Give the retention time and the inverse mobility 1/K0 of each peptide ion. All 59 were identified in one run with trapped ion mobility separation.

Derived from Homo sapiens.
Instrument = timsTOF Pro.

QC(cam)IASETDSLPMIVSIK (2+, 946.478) RT 77.7 min; 1/K0 = 1.149
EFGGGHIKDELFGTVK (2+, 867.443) RT 53.8 min; 1/K0 = 1.128
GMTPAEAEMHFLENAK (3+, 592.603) RT 64.9 min; 1/K0 = 0.870
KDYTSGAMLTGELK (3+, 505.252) RT 45.1 min; 1/K0 = 0.822
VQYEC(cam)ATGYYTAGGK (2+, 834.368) RT 39.5 min; 1/K0 = 1.036
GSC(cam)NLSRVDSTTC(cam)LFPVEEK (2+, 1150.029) RT 67.3 min; 1/K0 = 1.236
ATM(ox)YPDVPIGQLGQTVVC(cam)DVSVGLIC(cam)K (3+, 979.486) RT 103.1 min; 1/K0 = 1.142
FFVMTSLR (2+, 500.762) RT 63.3 min; 1/K0 = 0.859
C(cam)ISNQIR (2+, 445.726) RT 20.6 min; 1/K0 = 0.808
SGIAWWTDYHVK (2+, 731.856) RT 62.7 min; 1/K0 = 1.015
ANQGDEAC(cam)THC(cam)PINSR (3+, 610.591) RT 20.6 min; 1/K0 = 0.841
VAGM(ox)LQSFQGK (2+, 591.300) RT 33.1 min; 1/K0 = 0.902
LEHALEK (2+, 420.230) RT 7.1 min; 1/K0 = 0.767
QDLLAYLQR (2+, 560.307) RT 68.1 min; 1/K0 = 0.898
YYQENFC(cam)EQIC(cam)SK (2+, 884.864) RT 46.4 min; 1/K0 = 1.081
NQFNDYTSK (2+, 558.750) RT 25.7 min; 1/K0 = 0.861
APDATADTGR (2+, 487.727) RT 12.7 min; 1/K0 = 0.810
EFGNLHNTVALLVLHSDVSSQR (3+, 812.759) RT 73.3 min; 1/K0 = 1.069
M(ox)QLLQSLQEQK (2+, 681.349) RT 44.9 min; 1/K0 = 0.974
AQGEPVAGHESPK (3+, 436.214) RT 14.3 min; 1/K0 = 0.808
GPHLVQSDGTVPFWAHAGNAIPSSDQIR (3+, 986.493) RT 66.5 min; 1/K0 = 1.087
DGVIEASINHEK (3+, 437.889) RT 33.2 min; 1/K0 = 0.775
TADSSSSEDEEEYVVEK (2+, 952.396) RT 36.5 min; 1/K0 = 1.089
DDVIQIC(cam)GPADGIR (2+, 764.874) RT 61.3 min; 1/K0 = 1.018
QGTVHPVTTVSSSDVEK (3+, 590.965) RT 30.3 min; 1/K0 = 0.833
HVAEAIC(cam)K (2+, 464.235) RT 9.9 min; 1/K0 = 0.806
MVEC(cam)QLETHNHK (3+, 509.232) RT 17.4 min; 1/K0 = 0.771
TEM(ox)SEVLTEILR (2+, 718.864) RT 70.5 min; 1/K0 = 0.987
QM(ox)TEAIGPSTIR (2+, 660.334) RT 36.1 min; 1/K0 = 0.935
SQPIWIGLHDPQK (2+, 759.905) RT 51.2 min; 1/K0 = 1.071
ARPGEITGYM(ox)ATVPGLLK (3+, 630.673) RT 59.3 min; 1/K0 = 0.881
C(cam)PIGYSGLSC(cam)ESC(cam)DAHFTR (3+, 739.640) RT 47.8 min; 1/K0 = 0.978
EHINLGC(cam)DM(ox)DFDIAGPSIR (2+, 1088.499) RT 64.7 min; 1/K0 = 1.203
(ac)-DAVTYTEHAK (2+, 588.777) RT 24.5 min; 1/K0 = 0.898
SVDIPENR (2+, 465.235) RT 26.9 min; 1/K0 = 0.783
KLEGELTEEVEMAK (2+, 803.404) RT 47.7 min; 1/K0 = 1.057
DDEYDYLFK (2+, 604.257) RT 65.4 min; 1/K0 = 0.917
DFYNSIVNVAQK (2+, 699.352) RT 66.9 min; 1/K0 = 0.985
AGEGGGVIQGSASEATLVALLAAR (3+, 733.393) RT 91.6 min; 1/K0 = 1.005
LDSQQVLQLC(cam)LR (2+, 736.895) RT 66.6 min; 1/K0 = 1.005
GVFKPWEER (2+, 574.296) RT 39.4 min; 1/K0 = 0.924
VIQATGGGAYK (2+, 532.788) RT 22.6 min; 1/K0 = 0.860
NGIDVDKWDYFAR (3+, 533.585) RT 65.8 min; 1/K0 = 0.832
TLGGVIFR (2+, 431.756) RT 51.6 min; 1/K0 = 0.791
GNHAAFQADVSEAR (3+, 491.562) RT 28.2 min; 1/K0 = 0.783
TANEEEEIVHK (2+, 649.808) RT 22.5 min; 1/K0 = 0.925
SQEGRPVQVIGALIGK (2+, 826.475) RT 62.0 min; 1/K0 = 1.080
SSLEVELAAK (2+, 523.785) RT 43.8 min; 1/K0 = 0.847
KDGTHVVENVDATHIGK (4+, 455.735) RT 27.5 min; 1/K0 = 0.800
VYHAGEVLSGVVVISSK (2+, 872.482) RT 58.6 min; 1/K0 = 1.104
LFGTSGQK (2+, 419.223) RT 21.5 min; 1/K0 = 0.777
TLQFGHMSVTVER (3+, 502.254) RT 51.1 min; 1/K0 = 0.803
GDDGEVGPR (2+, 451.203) RT 12.6 min; 1/K0 = 0.782
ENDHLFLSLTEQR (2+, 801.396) RT 58.5 min; 1/K0 = 1.050
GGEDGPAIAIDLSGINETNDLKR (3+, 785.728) RT 69.8 min; 1/K0 = 0.961
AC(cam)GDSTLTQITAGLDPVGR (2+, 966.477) RT 75.1 min; 1/K0 = 1.153
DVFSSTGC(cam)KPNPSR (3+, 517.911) RT 30.3 min; 1/K0 = 0.790
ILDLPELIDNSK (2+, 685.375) RT 80.3 min; 1/K0 = 0.972
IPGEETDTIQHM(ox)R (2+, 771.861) RT 27.3 min; 1/K0 = 1.007